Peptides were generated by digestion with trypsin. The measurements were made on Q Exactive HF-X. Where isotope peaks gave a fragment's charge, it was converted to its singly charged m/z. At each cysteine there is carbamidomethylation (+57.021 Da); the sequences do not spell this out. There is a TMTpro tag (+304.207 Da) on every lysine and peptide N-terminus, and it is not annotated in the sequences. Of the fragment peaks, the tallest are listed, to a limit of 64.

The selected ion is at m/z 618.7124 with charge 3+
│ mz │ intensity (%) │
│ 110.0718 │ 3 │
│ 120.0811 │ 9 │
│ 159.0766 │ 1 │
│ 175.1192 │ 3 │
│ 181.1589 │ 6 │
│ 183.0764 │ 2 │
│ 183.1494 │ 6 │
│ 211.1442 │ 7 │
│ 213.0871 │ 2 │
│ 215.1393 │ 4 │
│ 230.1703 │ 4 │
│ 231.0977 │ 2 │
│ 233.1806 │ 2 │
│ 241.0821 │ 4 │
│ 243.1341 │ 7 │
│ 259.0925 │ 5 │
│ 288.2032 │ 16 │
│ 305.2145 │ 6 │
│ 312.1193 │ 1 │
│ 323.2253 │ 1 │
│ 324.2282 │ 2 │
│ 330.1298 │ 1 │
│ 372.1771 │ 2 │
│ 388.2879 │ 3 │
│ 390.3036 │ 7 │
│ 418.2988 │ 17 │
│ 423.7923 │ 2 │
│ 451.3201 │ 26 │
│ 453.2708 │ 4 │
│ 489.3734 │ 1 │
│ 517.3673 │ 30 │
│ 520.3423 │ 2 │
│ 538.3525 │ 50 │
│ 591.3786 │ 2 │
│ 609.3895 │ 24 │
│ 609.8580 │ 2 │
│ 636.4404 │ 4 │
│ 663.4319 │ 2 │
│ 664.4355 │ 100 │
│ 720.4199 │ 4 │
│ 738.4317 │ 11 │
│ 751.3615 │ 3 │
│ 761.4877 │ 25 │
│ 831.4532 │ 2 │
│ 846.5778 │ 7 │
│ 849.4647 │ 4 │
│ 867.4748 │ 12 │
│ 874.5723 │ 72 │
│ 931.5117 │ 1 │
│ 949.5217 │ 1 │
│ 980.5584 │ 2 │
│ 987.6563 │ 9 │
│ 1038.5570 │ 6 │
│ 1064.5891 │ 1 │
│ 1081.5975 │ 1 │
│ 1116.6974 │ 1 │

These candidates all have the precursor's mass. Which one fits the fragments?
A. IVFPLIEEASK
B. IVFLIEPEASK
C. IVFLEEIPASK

Answer: A (IVFPLIEEASK). Number of matched b and y ions: 13 for A, 8 for B and 6 for C.

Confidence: 99%
Fragment matches: 120.08 is F immonium; 159.08 is int(AS); 183.15 is int(PL-CO); 211.14 is int(PL); 215.14 is int(IE-CO); 231.10 is int(EE-CO); 241.08 is int(EE-H2O); 243.13 is int(IE); 259.09 is int(EE); 305.21 is intact tag; 312.12 is int(EEA-H2O); 324.23 is int(PLI); 330.13 is int(EEA); 372.18 is int(IEE); 390.30 is a1; 418.30 is b1; 451.32 is y1; 453.27 is int(PLIE); 489.37 is a2; 517.37 is b2; 520.34 is y2-H2O; 538.35 is y2; 591.38 is y3-H2O; 609.39 is y3; 636.44 is a3; 664.44 is b3; 720.42 is y4-H2O; 738.43 is y4; 761.49 is b4; 846.58 is a5; 849.46 is y5-H2O; 867.47 is y5; 874.57 is b5; 980.56 is y6; 987.66 is b6; 1116.70 is b7